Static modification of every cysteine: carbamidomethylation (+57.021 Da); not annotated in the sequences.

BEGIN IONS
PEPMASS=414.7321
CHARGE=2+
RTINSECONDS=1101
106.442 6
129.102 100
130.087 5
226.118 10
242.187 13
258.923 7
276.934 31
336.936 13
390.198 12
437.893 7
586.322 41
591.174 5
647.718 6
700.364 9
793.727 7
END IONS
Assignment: KNPVQDK
Confidence in the match: 99%
Alternative assignments: none close
Mods: none; Monoisotopic mass: 827.4501 Da; Precursor mass error: -0.6 ppm; Matched intensity: 65%; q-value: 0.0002; Precursor neutral mass: 827.450 Da; Order not fixed by the main ion series: P3-V4, Q5-K7
Fragment annotation:
m/z 129.102: y1-H2O+
m/z 130.087: y1-NH3+
m/z 226.118: b2-NH3+
m/z 390.198: y3+
m/z 586.322: y5+
m/z 700.364: y6+

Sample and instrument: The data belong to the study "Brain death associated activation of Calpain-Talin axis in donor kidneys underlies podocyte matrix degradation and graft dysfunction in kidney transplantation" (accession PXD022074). The sample analysed here came from Homo sapiens. Recorded for this sample: run type: fraction series; material: kidney cortex biopsy, pooled; fraction: gel slice 03. Protease used: trypsin. MS used: Q Exactive HF.